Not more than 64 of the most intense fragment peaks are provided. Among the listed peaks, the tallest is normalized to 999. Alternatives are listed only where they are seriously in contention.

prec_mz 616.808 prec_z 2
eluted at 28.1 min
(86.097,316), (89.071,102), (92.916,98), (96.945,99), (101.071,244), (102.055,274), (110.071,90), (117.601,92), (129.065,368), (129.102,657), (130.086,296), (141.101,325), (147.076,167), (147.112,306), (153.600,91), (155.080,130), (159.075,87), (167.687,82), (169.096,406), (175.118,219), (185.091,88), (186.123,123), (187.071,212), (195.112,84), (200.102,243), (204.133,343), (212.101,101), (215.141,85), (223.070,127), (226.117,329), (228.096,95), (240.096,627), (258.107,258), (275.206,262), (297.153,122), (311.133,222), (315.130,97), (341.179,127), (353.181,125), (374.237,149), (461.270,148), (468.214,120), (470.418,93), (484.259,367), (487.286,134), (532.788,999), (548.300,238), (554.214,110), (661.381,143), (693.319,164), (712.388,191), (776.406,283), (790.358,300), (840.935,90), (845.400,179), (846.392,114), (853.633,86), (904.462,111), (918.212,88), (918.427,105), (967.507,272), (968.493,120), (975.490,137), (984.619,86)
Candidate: EQAQDLSSGIGK
Confidence: 0.99
Formula: C50H85N15O21
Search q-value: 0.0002
Source protein: Soluble aldose sugar dehydrogenase YliI (yliI, A0A0K2G8A6)
Location: 185-196
Measured neutral mass: 1231.601 Da
Order taken from the database: E1-Q2, G9-I10
Fragment assignments:
(86.097,316) = L/I immonium, (89.071,102) = ?, (92.916,98) = ?, (96.945,99) = ?, (101.071,244) = Q immonium, (102.055,274) = a1, (110.071,90) = ?, (117.601,92) = ?, (129.065,368) = ?, (129.102,657) = y1-H2O, (130.086,296) = y1-NH3, (141.101,325) = ?, (147.076,167) = ?, (147.112,306) = y1, (153.600,91) = ?, (155.080,130) = ?, (159.075,87) = ?, (167.687,82) = ?, (169.096,406) = ?, (175.118,219) = ?, (185.091,88) = ?, (186.123,123) = y2-H2O, (187.071,212) = ?, (195.112,84) = ?, (200.102,243) = ?, (204.133,343) = y2, (212.101,101) = ?, (215.141,85) = ?, (223.070,127) = ?, (226.117,329) = ?, (228.096,95) = ?, (240.096,627) = b2-H2O, (258.107,258) = b2, (275.206,262) = ?, (297.153,122) = ?, (311.133,222) = b3-H2O, (315.130,97) = AQD internal, (341.179,127) = ?, (353.181,125) = ?, (374.237,149) = y4, (461.270,148) = y5, (468.214,120) = ?, (470.418,93) = ?, (484.259,367) = ?, (487.286,134) = ?, (532.788,999) = ?, (548.300,238) = y6, (554.214,110) = b5-H2O, (661.381,143) = y7, (693.319,164) = ?, (712.388,191) = ?, (776.406,283) = y8, (790.358,300) = ?, (840.935,90) = ?, (845.400,179) = ?, (846.392,114) = ?, (853.633,86) = ?, (904.462,111) = y9, (918.212,88) = ?, (918.427,105) = ?, (967.507,272) = ?, (968.493,120) = ?, (975.490,137) = ?, (984.619,86) = ?

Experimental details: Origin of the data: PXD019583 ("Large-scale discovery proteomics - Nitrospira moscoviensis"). Biological source: Nitrospira moscoviensis. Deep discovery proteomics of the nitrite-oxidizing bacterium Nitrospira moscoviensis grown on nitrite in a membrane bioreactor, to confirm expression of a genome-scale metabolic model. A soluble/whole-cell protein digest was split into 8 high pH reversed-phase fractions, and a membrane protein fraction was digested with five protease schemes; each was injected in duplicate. Experimental condition: run type: fraction series; strain: M-1; genome: NZ_CP011801.1; material: cells; medium: NOB mineral salts medium with nitrite; setting: membrane bioreactor, steady state; extract: soluble protein fraction, high pH reversed-phase fractionated; fraction: high pH fraction 2. Protein cleavage by trypsin. Spectra were acquired on Q Exactive.